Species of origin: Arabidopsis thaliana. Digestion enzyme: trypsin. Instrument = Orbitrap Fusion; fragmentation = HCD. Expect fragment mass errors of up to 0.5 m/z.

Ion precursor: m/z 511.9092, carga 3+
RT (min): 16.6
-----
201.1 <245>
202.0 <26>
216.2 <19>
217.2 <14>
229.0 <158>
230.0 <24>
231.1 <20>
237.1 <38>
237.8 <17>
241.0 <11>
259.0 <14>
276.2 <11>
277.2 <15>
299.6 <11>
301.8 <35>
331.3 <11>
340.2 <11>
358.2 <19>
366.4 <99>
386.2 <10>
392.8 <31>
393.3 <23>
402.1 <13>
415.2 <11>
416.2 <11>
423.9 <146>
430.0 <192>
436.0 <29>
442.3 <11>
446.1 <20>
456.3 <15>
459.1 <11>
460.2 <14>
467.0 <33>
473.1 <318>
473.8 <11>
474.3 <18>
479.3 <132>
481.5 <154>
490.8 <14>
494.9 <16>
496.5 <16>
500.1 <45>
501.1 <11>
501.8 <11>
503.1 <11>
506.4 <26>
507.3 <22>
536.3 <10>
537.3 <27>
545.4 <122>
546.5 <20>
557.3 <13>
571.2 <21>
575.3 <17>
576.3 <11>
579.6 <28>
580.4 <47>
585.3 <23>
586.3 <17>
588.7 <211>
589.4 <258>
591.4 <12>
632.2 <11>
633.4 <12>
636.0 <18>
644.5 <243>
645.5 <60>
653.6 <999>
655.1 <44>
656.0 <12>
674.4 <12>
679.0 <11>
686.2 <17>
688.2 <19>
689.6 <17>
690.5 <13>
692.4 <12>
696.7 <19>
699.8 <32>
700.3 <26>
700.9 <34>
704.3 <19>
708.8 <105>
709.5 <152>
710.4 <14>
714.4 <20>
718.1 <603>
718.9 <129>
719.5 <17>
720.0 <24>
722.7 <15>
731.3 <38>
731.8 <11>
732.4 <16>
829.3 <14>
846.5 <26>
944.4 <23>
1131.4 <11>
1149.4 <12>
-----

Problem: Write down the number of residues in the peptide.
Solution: 13 residues in total.

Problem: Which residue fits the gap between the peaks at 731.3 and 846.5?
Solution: The peaks are 115.2 apart, matching aspartate (D) with residue mass 115.0.

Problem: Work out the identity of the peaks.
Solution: 473.1 = y4, 237.1 = y4^2+, 301.8 = y5^2+ +E, 731.3 = y6 +E, 366.4 = y6^2+, 846.5 = y7 +D, 423.9 = y7^2+, 481.5 = y8^2+ +D, 545.4 = y9^2+ +K, 588.7 = y10^2+ +S, 653.6 = y11^2+ +E, 436.0 = y11^3+, 718.1 = y12^2+ +E, 479.3 = y12^3+, 229.0 = b2 +VE, 585.3 = y5-17, 944.4 = y8-17, 644.5 = y11-18^2+, 430.0 = y11-18^3+, 708.8 = y12-18^2+, 201.1 = a2

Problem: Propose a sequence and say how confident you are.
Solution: VEESKDDEEAARR
Match probability: 99%